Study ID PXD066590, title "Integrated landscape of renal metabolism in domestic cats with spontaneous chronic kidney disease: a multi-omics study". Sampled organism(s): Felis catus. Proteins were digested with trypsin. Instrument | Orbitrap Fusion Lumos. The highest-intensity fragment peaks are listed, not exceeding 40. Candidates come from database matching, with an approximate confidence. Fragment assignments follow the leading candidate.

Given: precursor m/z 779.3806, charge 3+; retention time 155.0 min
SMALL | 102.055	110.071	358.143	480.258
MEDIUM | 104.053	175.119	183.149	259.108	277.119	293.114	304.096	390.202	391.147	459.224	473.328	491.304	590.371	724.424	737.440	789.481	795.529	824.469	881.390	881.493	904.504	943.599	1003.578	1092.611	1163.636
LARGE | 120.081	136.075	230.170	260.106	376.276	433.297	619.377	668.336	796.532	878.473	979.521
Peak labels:
* 175.119 = y(1) +R
* 480.258 = y(4) +AYA
* 668.336 = y(6) +ST
* 878.473 = y(8) +PI
* 979.521 = y(9) +T
* 1092.611 = y(10) +L
* 1163.636 = y(11) +A
* 260.106 = b(2) +VC[+57.0215]
* 391.147 = b(3) +M
* 881.390 = b(7)
* 102.055 = immonium E
* 104.053 = immonium M
* 136.075 = immonium Y
Proposed sequence: VC[+57.0215]MVYDLYEALTPISTAYAR (high, 99%)
Precursor error: -1.2 ppm | Matched intensity: 39% | Backbone bonds with an ion: 10 of 19 | From protein: Bifunctional purine biosynthesis protein ATIC (ATIC, A0ABI7ZRX7) | Location: 286-305 | Species: Felis catus | Neutral mass: 2335.120 Da